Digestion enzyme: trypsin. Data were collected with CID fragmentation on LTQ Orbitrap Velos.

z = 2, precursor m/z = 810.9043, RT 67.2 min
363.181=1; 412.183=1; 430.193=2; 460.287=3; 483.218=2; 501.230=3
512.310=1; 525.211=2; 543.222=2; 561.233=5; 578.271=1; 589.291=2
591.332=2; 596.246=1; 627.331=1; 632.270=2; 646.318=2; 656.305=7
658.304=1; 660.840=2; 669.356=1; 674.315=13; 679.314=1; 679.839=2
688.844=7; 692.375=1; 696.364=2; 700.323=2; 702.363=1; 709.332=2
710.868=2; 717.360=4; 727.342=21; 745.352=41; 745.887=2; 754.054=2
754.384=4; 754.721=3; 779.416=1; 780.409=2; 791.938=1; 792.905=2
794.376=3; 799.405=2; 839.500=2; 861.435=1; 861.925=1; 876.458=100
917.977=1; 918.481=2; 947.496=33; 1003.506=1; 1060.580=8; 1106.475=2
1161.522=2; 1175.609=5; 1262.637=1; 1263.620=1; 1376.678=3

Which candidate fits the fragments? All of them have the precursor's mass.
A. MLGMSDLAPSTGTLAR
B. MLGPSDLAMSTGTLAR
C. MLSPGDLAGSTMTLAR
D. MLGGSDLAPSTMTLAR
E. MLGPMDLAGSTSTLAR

D, that is, MLGGSDLAPSTMTLAR. Match counts for b and y ions: 4 for A, 4 for B, 7 for C, 14 for D and 4 for E.

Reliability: 99%
Assigned peaks: y4 460.287, b6-H2O 543.222, b6 561.233, y5 591.332, a7 646.318, b7-H2O 656.305, b7 674.315, y14-H2O^2 679.839, y14^2 688.844, y6 692.375, a8 717.360, b8-H2O 727.342, b8 745.352, y8 876.458, y9 947.496, y10 1060.580, b12 1161.522, y11 1175.609, y12 1262.637, y14 1376.678